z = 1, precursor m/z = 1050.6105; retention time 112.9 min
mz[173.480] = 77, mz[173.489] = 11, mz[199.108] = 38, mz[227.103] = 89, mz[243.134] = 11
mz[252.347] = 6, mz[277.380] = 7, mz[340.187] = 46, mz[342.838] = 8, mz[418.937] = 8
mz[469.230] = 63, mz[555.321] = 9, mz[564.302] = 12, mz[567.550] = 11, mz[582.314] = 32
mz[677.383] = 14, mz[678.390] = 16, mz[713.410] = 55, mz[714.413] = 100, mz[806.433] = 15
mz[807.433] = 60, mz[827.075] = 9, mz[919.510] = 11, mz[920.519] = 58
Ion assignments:
* 564.30 = b5
* 677.38 = b6 +L
* 806.43 = b7 +E
* 919.51 = b8 +L
Proposed peptide: GHRNVLELI (prob. 75%) or [Gln->pyro-Glu]-QLIPELELL (prob. 10%)
Neutral mass: 1049.603 Da

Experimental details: organism=Homo sapiens. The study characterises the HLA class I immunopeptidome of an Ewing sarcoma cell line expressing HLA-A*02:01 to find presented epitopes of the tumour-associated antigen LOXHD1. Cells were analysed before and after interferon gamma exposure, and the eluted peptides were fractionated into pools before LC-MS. The sample: run type: fraction series; strain: SK-N-MC expressing HLA-A*02:01; material: cells; health: Ewing sarcoma; treatment: interferon gamma; dose: 100 IU/mL; time: 24 h; extract: HLA class I peptides (bb7.2 immunoprecipitation); fraction: 4. Prep note: protease digestion skipped. Peptides were fragmented with HCD and the spectra were recorded on Orbitrap Fusion.